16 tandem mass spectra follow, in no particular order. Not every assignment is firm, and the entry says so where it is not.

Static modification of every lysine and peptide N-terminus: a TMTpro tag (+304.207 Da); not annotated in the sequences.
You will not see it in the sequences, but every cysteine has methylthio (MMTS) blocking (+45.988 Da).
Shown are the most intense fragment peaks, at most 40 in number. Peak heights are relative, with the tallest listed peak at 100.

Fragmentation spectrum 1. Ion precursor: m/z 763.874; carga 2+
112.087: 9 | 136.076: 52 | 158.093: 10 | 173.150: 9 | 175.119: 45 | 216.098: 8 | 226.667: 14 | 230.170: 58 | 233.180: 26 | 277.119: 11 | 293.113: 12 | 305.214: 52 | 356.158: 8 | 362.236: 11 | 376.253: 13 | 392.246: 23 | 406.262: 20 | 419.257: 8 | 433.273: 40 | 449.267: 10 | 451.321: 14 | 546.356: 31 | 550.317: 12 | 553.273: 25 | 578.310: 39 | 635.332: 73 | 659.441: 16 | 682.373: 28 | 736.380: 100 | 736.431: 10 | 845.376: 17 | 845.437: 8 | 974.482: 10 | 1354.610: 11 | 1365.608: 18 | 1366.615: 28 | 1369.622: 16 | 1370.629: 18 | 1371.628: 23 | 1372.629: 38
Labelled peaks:
- 175.119: y1
- 553.273: y4
- 845.376: y6
- 406.262: b1
- 682.373: b3
- 845.437: b4
- 974.482: b5
- 158.093: y1-NH3
- 112.087: R-NH3 immonium
- 136.076: Y immonium
- 305.214: cleaved tag
Sequences that fit:
#1 TFEYEYSQR (99%)
Chemical formula: C63[13C]7H100N14[15N]2O22
Matched intensity: 29%
Peptide ends: one end was not made by the enzyme

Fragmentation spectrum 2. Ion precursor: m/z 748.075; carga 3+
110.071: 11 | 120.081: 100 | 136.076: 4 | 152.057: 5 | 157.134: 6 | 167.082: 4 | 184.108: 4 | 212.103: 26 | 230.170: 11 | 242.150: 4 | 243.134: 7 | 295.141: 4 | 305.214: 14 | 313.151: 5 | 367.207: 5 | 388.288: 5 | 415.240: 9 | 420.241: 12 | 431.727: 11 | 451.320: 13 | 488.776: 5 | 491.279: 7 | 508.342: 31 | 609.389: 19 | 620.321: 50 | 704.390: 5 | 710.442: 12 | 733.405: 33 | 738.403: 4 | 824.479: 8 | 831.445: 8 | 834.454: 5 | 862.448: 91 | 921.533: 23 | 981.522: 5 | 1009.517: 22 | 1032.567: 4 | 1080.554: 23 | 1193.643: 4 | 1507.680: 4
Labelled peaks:
- 451.320: y1
- 508.342: y2
- 609.389: y3
- 710.442: y4
- 824.479: y5
- 921.533: y6
- 420.241: b1
- 491.279: b2
- 620.321: b3
- 733.405: b4
- 862.448: b5
- 1009.517: b6
- 1080.554: b7
- 1193.643: b8
- 1032.567: y7-NH3
- 834.454: a5
- 981.522: a6
- 184.108: PN-CO internal
- 212.103: PN internal
- 242.150: IQ internal
- 243.134: EL internal
- 295.141: PNT-H2O internal
- 313.151: PNT internal
- 120.081: F immonium
- 305.214: cleaved tag
Sequences that fit:
#1 DAELEFAIQPNTTGK (99%)
Chemical formula: C87[13C]14H162N20[15N]4O32
Matched intensity: 84%
Peptide ends: one end was not made by the enzyme

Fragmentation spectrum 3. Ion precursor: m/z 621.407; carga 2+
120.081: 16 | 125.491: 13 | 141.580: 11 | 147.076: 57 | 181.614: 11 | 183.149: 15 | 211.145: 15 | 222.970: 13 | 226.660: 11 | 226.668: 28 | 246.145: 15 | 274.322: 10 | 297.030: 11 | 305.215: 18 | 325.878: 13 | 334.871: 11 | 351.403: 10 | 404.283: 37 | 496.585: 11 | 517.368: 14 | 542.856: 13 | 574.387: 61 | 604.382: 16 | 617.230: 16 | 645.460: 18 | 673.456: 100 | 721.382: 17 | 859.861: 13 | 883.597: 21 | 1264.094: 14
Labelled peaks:
- 147.076: y1
- 246.145: y2
- 404.283: b1
- 517.368: b2
- 574.387: b3
- 673.456: b4
- 883.597: b6
- 645.460: a4
- 183.149: PI-CO internal
- 211.145: PI internal
- 305.215: cleaved tag
Sequences that fit:
#1 VLGVPIIVQ (99%)
Chemical formula: C53[13C]7H105N11[15N]2O14
Matched intensity: 59%
Peptide ends: one end was not made by the enzyme

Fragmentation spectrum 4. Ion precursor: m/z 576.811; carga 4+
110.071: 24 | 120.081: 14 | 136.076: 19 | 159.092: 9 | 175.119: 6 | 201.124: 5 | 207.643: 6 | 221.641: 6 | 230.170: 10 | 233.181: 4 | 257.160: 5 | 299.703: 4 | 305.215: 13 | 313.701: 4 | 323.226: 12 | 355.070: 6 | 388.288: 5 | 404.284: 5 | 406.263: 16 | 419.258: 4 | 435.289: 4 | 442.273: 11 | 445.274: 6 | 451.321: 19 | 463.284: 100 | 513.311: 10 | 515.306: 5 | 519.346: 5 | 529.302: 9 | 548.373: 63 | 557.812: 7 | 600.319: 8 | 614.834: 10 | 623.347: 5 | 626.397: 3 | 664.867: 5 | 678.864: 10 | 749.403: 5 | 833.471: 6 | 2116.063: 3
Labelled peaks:
- 451.321: y1
- 600.319: y2
- 442.273: b1
- 221.641: b1^2+
- 513.311: b2
- 257.160: b2^2+
- 626.397: b3
- 313.701: b3^2+
- 110.071: H immonium
- 305.215: cleaved tag
Sequences that fit:
#1 HAIIVDGHSVEELCK (65%)

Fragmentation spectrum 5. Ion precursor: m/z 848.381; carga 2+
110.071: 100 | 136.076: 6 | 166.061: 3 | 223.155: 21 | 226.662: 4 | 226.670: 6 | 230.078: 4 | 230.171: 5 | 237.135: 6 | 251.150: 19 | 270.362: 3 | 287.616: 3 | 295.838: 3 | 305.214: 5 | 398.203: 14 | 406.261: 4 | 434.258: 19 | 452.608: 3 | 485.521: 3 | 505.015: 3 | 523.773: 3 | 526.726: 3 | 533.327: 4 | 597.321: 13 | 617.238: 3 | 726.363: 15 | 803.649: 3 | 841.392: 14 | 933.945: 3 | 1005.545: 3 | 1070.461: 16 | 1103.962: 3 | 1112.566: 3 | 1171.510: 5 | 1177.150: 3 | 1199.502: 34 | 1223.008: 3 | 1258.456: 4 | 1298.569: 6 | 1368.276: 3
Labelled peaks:
- 398.203: y3
- 434.258: b1
- 597.321: b2
- 726.363: b3
- 841.392: b4
- 1070.461: b6
- 1199.502: b7
- 1298.569: b8
- 406.261: a1
- 1171.510: a7
- 223.155: HI-CO internal
- 230.078: DN internal
- 237.135: VH internal
- 251.150: HI internal
- 110.071: H immonium
- 136.076: Y immonium
- 305.214: cleaved tag
Sequences that fit:
#1 EYEDNDEVHIE (99%)
Chemical formula: C66[13C]7H107N15[15N]2O29
Matched intensity: 79%
Peptide ends: one end was not made by the enzyme

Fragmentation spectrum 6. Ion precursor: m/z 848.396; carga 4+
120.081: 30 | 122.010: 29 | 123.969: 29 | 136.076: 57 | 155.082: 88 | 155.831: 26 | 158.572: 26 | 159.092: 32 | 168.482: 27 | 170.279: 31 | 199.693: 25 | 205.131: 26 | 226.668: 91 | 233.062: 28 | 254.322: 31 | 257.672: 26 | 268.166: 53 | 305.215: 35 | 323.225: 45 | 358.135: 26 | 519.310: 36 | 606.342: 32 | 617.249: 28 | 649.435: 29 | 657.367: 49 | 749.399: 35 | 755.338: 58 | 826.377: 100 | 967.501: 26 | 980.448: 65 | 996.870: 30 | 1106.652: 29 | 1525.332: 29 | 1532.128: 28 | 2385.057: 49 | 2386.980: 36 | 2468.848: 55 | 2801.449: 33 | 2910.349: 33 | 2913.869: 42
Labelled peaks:
- 657.367: y6
- 519.310: b2
- 606.342: b3
- 755.338: b4
- 826.377: b5
- 980.448: b7
- 268.166: PGL internal
- 159.092: W immonium
- 305.215: cleaved tag
Sequences that fit:
#1 VDSCAPGLCPDWDSWDASKPVTNAR (90%)
Chemical formula: C133[13C]14H226N34[15N]4O45S4
Matched intensity: 29%
Peptide ends: one end was not made by the enzyme

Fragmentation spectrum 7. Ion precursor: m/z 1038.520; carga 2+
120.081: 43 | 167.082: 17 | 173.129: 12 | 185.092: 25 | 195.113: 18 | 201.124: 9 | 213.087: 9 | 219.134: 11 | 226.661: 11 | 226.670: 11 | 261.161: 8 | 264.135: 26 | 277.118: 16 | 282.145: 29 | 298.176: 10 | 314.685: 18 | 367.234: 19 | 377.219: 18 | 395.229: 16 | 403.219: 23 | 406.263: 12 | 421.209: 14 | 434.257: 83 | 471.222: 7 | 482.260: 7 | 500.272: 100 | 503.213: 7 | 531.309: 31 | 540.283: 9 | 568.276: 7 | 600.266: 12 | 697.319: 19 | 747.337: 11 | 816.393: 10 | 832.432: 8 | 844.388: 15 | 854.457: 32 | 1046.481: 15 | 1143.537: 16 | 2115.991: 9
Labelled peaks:
- 219.134: y2
- 403.219: y4
- 500.272: y5
- 434.257: b1
- 531.309: b2
- 854.457: b5
- 201.124: y2-H2O
- 482.260: y5-H2O
- 406.263: a1
- 167.082: PS-H2O internal
- 185.092: PS internal
- 195.113: PP internal
- 213.087: DP internal
- 261.161: FI internal
- 264.135: PPS-H2O internal
- 277.118: EF internal
- 282.145: PPS internal
- 298.176: PSI internal
- 395.229: PPSI internal
- 421.209: PPPE internal
- 471.222: PPEF internal
- 503.213: PEFE internal
- 568.276: PPPEF internal
- 600.266: PPEFE internal
- 697.319: PPPEFE internal
- 747.337: PPEFEF internal
- 120.081: F immonium
Sequences that fit:
#1 EPPPEFEFIADPPSIS (90%)
Chemical formula: C91[13C]7H143N17[15N]2O30
Matched intensity: 78%
Peptide ends: one end was not made by the enzyme

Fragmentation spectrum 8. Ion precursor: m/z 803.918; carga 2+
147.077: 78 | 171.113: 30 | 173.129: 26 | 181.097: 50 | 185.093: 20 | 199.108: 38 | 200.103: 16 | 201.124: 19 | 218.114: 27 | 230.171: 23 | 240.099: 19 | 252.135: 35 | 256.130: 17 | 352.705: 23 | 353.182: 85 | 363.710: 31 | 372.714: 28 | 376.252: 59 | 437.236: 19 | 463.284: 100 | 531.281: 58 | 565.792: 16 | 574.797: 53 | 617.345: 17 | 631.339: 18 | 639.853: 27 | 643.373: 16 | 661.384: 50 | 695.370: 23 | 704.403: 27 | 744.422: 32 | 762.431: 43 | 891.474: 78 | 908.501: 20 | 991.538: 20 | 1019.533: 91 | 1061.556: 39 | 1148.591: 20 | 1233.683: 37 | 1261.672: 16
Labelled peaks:
- 147.077: y1
- 218.114: y2
- 704.403: b3
- 1061.556: b6
- 531.281: b6^2+
- 1148.591: b7
- 574.797: b7^2+
- 1261.672: b8
- 631.339: b8^2+
- 695.370: b9^2+
- 200.103: y2-H2O
- 565.792: b7-H2O^2+
- 1233.683: a8
Sequences that fit:
#1 RQDLEDSLQAQ (99%)
Chemical formula: C60[13C]7H112N18[15N]2O25
Matched intensity: 30%
Peptide ends: one end was not made by the enzyme

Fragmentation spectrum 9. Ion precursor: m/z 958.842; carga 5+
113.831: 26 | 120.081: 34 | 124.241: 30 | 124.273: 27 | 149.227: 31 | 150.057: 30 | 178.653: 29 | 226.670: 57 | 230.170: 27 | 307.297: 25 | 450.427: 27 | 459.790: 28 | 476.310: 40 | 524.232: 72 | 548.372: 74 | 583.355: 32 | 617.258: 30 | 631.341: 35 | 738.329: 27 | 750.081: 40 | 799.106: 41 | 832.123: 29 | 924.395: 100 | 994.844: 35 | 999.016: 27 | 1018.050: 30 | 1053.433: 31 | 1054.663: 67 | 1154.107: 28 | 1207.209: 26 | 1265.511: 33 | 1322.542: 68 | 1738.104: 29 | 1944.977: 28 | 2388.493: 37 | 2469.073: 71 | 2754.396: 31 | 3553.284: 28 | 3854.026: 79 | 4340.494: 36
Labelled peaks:
- 524.232: y4
- 738.329: y6
- 924.395: y8
- 1053.433: y9
- 1265.511: y11
- 1322.542: y12
- 476.310: b3^2+
- 583.355: b5^2+
- 120.081: F immonium
Sequences that fit:
#1 KVDVDEYDEN[Deamidated]KFVDEEDGGDGQAGPDEGEVDSCLR (35%)
#2 KVDVDEYDENKFVDEEDGGDGQAGPDEGEVDSCLR with an M+1 precursor (20%)
Deamidation and a 13C precursor both add about 1 Da.

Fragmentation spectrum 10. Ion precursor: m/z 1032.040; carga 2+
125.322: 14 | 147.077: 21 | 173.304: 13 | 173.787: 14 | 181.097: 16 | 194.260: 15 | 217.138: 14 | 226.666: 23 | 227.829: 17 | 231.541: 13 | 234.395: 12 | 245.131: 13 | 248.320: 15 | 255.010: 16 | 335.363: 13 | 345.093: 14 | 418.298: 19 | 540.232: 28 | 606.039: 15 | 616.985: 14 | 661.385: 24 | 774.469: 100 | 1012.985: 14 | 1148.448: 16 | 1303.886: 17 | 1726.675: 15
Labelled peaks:
- 147.077: y1
- 418.298: b1
- 661.385: b3
- 774.469: b4
Sequences that fit:
#1 INELPTEETEIMIVQ (75%)

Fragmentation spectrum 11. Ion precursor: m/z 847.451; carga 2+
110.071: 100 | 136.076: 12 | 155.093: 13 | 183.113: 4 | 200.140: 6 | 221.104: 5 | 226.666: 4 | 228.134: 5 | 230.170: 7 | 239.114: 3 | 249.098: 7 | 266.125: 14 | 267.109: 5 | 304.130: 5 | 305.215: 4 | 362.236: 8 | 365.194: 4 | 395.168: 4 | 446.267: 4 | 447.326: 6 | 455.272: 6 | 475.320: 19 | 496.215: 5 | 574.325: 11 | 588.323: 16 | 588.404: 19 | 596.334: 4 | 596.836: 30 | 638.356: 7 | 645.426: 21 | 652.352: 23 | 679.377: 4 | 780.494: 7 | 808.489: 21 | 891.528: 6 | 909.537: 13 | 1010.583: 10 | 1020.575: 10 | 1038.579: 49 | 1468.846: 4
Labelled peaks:
- 362.236: b1
- 475.320: b2
- 588.404: b3
- 645.426: b4
- 808.489: b5
- 909.537: b6
- 1038.579: b7
- 588.323: b8^2+
- 652.352: b9^2+
- 891.528: b6-H2O
- 1020.575: b7-H2O
- 447.326: a2
- 780.494: a5
- 1010.583: a7
- 200.140: QV-CO internal
- 228.134: QV internal
- 239.114: EH-CO internal
- 249.098: EH-H2O internal
- 266.125: HQ internal
- 267.109: EH internal
- 365.194: HQV internal
- 395.168: EHQ internal
- 496.215: TEHQ internal
- 110.071: H immonium
- 136.076: Y immonium
- 305.215: cleaved tag
Sequences that fit:
#1 GILGYTEHQVVSS (99%)
Chemical formula: C69[13C]7H121N17[15N]2O24
Matched intensity: 79%
Peptide ends: one end was not made by the enzyme

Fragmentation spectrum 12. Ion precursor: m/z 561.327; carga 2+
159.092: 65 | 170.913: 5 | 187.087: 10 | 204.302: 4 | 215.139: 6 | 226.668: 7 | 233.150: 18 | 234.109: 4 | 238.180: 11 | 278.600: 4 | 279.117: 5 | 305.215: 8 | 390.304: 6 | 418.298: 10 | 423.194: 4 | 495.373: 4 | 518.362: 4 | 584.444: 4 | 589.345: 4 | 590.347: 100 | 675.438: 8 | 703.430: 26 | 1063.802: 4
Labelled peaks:
- 233.150: y2
- 418.298: b1
- 590.347: b3
- 703.430: b4
- 215.139: y2-H2O
- 390.304: a1
- 675.438: a4
- 159.092: W immonium
- 305.215: cleaved tag
Sequences that fit:
#1 LGDLWTL (90%)
Chemical formula: C47[13C]7H85N9[15N]2O14
Matched intensity: 77%
Peptide ends: one end was not made by the enzyme

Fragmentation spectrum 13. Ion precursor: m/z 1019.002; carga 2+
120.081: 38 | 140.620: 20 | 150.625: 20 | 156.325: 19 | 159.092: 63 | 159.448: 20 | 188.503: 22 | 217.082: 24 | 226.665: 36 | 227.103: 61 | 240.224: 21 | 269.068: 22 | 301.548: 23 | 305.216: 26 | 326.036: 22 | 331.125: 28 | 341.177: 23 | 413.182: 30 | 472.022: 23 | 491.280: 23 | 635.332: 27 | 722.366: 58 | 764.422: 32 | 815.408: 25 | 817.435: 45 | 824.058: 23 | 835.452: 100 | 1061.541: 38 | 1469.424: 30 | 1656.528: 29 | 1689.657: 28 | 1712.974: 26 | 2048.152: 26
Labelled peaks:
- 491.280: b2
- 635.332: b4
- 722.366: b5
- 835.452: b6
- 1061.541: b8
- 817.435: b6-H2O
- 331.125: TDN internal
- 413.182: PEW internal
- 159.092: W immonium
- 305.216: cleaved tag
Sequences that fit:
#1 ADGSSLPEWVTDNAGTL (90%)
Chemical formula: C82[13C]7H138N20[15N]2O32
Matched intensity: 42%
Peptide ends: one end was not made by the enzyme

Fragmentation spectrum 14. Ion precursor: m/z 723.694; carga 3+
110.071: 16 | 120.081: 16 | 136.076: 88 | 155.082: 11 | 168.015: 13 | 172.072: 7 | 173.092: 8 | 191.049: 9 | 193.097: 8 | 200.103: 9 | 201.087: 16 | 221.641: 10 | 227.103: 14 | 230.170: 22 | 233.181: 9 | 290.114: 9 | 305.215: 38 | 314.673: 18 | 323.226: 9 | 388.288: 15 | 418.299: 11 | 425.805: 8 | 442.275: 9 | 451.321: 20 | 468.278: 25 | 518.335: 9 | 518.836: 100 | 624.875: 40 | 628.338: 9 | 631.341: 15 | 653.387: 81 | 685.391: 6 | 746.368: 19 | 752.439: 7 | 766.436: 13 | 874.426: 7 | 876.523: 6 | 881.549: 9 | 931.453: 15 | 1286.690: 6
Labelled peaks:
- 168.015: y1
- 418.299: b1
- 425.805: b2^2+
- 518.836: b4^2+
- 624.875: b6^2+
- 653.387: b7^2+
- 766.436: b9^2+
- 305.215: cleaved tag
Sequences that fit:
#1 IKADPDGPEAQAEAC (99%)
Chemical formula: C79[13C]14H151N19[15N]4O31S2
Matched intensity: 40%
Peptide ends: one end was not made by the enzyme

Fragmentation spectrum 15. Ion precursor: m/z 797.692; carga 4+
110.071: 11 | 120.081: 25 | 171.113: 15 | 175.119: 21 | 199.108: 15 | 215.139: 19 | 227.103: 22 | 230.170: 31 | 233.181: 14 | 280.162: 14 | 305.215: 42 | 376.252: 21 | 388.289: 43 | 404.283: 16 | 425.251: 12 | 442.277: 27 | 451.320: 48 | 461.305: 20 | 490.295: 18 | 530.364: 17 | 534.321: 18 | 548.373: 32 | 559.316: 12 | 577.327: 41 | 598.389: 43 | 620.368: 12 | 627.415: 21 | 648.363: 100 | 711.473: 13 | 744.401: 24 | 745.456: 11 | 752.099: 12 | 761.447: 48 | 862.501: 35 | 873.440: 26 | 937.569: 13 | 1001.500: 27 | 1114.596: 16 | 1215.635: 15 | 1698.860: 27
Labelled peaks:
- 175.119: y1
- 442.277: y4
- 744.401: y7
- 873.440: y8
- 1001.500: y9
- 1114.596: y10
- 1215.635: y11
- 1698.860: y16
- 376.252: b1
- 490.295: b2
- 577.327: b3
- 648.363: b4
- 761.447: b5
- 862.501: b6
- 425.251: y4-NH3
- 559.316: b3-H2O
- 620.368: a4
- 171.113: GL internal
- 199.108: TP internal
- 215.139: LT internal
- 227.103: PE internal
- 530.364: PK internal
- 627.415: PPK internal
- 305.215: cleaved tag
Sequences that fit:
#1 ANSALTPPKPESGLTLQESNTPGLR with an M+1 precursor (99%)
Chemical formula: C126[13C]14H234N34[15N]4O45
Matched intensity: 64%

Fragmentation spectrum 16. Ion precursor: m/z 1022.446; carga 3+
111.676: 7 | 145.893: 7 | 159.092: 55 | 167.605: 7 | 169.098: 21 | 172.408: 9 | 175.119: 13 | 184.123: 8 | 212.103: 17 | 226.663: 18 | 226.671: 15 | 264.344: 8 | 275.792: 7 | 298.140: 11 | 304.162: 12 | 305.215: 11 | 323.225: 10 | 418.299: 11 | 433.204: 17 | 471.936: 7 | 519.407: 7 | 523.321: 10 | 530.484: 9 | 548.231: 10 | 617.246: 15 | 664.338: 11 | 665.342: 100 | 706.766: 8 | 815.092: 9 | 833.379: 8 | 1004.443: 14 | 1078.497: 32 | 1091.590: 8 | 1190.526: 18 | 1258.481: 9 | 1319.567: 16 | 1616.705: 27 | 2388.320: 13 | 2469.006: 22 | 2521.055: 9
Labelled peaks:
- 175.119: y1
- 304.162: y2
- 433.204: y3
- 548.231: y4
- 833.379: y6
- 1004.443: y8
- 1190.526: y9
- 1319.567: y10
- 1616.705: y13
- 665.342: b4
- 1078.497: b8
- 169.098: AP internal
- 212.103: PN internal
- 298.140: PAE internal
- 159.092: W immonium
- 305.215: cleaved tag
Sequences that fit:
#1 SSADPNSDWNAPAEEWGNWVDEER (90%)
Chemical formula: C126[13C]7H186N34[15N]2O48
Matched intensity: 61%
Peptide ends: one end was not made by the enzyme

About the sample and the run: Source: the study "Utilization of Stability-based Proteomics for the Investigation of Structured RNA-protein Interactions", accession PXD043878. Origin (species): Homo sapiens. Sample details: strain: LNCaP; material: nuclear lysate. Digestion of the proteins employed trypsin. Tandem mass spectra were obtained on Orbitrap Exploris 480 by means of HCD fragmentation.